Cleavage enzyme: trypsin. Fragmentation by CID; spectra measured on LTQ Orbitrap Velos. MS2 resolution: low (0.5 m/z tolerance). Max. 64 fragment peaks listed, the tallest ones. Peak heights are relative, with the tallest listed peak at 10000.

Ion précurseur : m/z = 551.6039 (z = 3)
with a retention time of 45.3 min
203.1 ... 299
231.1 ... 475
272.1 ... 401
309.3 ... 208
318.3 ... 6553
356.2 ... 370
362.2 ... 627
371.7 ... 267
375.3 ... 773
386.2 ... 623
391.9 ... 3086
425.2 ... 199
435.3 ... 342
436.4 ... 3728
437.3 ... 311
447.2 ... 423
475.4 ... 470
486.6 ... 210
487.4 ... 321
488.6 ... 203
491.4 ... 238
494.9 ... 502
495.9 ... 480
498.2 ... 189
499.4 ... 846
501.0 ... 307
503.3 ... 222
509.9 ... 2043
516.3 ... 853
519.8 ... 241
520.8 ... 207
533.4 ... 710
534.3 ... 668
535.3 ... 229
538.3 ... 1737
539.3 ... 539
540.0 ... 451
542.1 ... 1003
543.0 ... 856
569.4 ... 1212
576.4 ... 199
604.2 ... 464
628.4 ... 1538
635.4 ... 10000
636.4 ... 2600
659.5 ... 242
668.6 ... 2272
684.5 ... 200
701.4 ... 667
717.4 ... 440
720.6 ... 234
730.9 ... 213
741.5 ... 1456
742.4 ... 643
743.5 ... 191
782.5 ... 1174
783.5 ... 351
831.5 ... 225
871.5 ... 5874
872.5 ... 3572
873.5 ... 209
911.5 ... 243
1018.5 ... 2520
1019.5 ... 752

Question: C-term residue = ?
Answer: R (arginine).

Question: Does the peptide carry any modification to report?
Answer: Yes, namely oxidation on M3.

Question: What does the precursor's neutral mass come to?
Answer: Take the m/z, subtract 1.00728, multiply what remains by 3, and you get 1651.790 Da.

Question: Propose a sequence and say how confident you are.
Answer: AVM[Oxidation]PTPEEFPYTVR
How sure: very strong
Lower-ranked matches: none close

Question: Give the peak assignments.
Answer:
- y3, 375.3
- y4, 538.3
- y5, 635.4
- y6, 782.5
- y6++, 391.9
- y7, 911.5
- y9++, 569.4
- y11++, 668.6
- b5, 516.3
- b7++, 371.7
- b8, 871.5
- b8++, 436.4
- b9, 1018.5
- b9++, 509.9
- b3 or y5++, 318.3
- y4 isotope, 539.3
- y5 isotope, 636.4
- y6 isotope, 783.5
- b8 isotope, 872.5
- b9 isotope, 1019.5

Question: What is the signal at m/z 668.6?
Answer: What appears at m/z 668.6 is y11++, namely the last 11 residues (PTPEEFPYTVR), charge 2+.